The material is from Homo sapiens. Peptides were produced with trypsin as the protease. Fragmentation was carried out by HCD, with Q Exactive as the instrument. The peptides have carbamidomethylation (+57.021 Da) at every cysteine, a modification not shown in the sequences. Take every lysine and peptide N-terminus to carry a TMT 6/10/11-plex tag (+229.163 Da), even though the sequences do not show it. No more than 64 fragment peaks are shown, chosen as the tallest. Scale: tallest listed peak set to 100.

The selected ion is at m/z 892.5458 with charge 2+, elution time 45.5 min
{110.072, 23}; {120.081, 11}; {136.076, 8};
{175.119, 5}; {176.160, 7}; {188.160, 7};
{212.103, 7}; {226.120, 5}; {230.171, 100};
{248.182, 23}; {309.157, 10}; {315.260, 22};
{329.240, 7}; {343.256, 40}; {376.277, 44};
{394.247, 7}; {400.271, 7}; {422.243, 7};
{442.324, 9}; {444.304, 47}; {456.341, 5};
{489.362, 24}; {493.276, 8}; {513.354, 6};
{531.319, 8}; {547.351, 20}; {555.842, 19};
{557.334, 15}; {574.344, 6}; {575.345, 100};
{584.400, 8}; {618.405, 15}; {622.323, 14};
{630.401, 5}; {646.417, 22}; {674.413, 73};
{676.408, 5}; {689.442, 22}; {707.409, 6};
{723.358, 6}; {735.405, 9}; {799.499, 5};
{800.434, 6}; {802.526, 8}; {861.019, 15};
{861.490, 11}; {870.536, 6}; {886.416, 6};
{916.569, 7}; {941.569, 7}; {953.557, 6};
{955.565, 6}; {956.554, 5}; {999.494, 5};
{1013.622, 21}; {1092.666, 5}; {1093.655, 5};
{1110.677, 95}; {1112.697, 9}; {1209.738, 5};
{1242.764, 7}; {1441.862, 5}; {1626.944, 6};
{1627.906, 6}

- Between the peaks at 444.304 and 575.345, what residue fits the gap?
  The residue matching the gap of 131.041 is methionine (M), residue mass 131.040.

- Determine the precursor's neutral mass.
  The m/z less the proton mass (1.00728), all multiplied by 2, is 1783.077 Da.

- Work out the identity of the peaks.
  y1 +K = 376.277, y2 +L = 489.362, y3 +E = 618.405, y4 +A = 689.442, y5 +I = 802.526, y6 +N = 916.569, y7 +P = 1013.622, y8 +P = 1110.677, y8(2+) = 555.842, y9 +V = 1209.738, b1 +L = 343.256, b2 +T = 444.304, b3 +M = 575.345, b4 +V = 674.413, y8-18 = 1092.666, y8-17 = 1093.655, b3-18 = 557.334, a1 = 315.260, a3 = 547.351, a4 = 646.417, internal PN = 212.103, internal PPN = 309.157, internal PPNI = 422.243, internal PPNIA = 493.276, internal PPNIAE = 622.323, intact tag = 230.171

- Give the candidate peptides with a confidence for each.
  1. LTMVPPNIAELK (99%)

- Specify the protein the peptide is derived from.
  Ras suppressor protein 1 (RSU1, Q15404), residues 52 to 63.

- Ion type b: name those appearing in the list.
  b1, b2, b3 and b4.

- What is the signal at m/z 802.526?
  For m/z 802.526, the assignment is y5: the last 5 residues (IAELK), charge 1+.